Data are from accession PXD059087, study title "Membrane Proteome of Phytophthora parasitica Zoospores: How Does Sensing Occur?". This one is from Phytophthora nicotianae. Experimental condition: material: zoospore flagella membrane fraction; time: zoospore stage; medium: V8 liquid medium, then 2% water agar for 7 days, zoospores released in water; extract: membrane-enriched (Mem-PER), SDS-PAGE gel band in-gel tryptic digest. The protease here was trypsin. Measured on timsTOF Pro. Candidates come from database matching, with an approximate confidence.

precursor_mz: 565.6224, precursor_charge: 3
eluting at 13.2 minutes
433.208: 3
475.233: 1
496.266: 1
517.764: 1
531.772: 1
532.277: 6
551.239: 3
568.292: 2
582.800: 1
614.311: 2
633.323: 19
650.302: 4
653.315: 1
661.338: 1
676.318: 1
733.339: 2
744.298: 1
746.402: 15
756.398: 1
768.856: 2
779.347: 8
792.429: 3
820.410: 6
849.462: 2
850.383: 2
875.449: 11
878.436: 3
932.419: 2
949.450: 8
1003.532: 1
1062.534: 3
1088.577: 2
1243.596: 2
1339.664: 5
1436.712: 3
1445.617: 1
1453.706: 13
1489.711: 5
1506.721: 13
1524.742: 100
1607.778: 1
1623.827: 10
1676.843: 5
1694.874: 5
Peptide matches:
1. AVANNHNVELTVEER (prob. 99%)
Mods: none
Chemical formula: C70H115N23O26
Theoretical neutral mass: 1693.8384 Da
Error: +4.1 ppm
Matched intensity: 78%
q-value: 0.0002
Neutral mass: 1693.845 Da
What each peak is: y3 (433.208); y4 (532.277); y5 (633.323); y6 (746.402); y7 (875.449); y9 (1088.577); y11 (1339.664); y12 (1453.706); y13 (1524.742); y14 (1623.827); b8 (820.410); b9 (949.450); b9++ (475.233); b10 (1062.534); b10++ (531.772); y11-H2O++ (661.338); y13-H2O (1506.721); b9-NH3 (932.419)